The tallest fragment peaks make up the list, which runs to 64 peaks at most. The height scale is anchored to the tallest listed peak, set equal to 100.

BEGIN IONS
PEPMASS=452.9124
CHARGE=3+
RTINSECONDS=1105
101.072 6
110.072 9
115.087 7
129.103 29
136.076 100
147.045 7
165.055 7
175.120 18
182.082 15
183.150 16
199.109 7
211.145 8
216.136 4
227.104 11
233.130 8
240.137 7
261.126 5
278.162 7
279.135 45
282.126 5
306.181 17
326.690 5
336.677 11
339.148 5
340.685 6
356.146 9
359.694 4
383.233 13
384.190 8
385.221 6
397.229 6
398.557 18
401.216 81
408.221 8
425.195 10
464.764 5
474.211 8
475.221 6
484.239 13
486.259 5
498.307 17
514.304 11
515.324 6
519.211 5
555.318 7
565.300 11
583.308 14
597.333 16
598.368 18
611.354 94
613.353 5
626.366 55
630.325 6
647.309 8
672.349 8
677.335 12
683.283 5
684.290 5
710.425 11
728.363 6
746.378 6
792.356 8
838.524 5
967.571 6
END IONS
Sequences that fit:
- YPEEKVPLPER	99%
Mods: none
Mass error: +5.0 ppm
Intensity explained: 53%
Bond coverage: 9 of 10
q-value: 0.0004
Cleavage: one end was not made by the enzyme
Identified fragments:
- 175.120: y1
- 401.216: y3
- 514.304: y4
- 611.354: y5
- 306.181: y5(2+)
- 710.425: y6
- 838.524: y7
- 967.571: y8
- 597.333: y10(2+)
- 398.557: y10(3+)
- 261.126: b2
- 519.211: b4
- 647.309: b5
- 746.378: b6
- 384.190: y3-17
- 728.363: b6-18
- 233.130: a2
- 183.150: internal PL-28
- 199.109: internal PE-28
- 211.145: internal PL
- 227.104: internal PE
- 356.146: internal PEE
- 486.259: internal EEKV
- 136.076: imm. Y

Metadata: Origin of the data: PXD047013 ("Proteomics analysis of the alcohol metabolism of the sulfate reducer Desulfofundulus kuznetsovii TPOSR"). Derived from Desulfofundulus sp. TPOSR. Sample conditions: strain: TPOSR (DSM 110707); genome: GCF_011393055.1; material: cells; time: mid-exponential phase. Digestion of the proteins employed trypsin. The instrument in this experiment was Orbitrap Exploris 480; ions were fragmented by HCD.